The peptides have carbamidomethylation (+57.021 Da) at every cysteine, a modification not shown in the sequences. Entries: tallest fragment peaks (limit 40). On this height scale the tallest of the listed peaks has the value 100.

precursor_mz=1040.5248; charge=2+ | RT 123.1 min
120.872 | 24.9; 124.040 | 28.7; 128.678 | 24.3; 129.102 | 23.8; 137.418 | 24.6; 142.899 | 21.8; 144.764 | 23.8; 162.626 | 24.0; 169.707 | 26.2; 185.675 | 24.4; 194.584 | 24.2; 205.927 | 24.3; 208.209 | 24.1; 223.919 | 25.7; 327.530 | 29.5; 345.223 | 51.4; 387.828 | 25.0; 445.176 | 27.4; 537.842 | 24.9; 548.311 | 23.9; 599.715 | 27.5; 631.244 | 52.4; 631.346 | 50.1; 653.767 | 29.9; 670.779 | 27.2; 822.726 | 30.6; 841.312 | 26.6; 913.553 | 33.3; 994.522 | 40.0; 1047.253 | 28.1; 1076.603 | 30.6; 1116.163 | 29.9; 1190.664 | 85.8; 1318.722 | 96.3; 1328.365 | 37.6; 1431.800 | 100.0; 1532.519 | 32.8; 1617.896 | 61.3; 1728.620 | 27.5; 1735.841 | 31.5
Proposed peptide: EM(+15.99)SVDALQNYLQVK(+100.02)AVR (0.90)
Mods: oxidation on M2 and succinylation on K14 | Elemental formula: C89H146N24O31S | Bonds covered: 7 of 16 | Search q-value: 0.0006 | Protein: Potassium-activated aldehyde dehydrogenase, mitochondrial (ALD4, P46367) | Protein's organism: Saccharomyces cerevisiae | Order taken from the database: E1-V4, D5-A6, L11-K14, A15-R17
Fragment ions: y3 (345.22), y7 (913.55), y8 (1076.60), y9 (1190.66), y10 (1318.72), y11 (1431.80), y13 (1617.90), b14 (1735.84), b4-18 (445.18), b6-18 (631.24)

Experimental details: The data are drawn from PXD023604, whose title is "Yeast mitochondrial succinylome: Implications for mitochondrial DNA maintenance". The sample was prepared from Saccharomyces cerevisiae. Experimental condition: material: mitochondria (mitoplasts); genotype: wild type; extract: anti-succinyllysine enrichment. Protease: trypsin. Which instrument and fragmentation? LTQ Orbitrap Elite and HCD.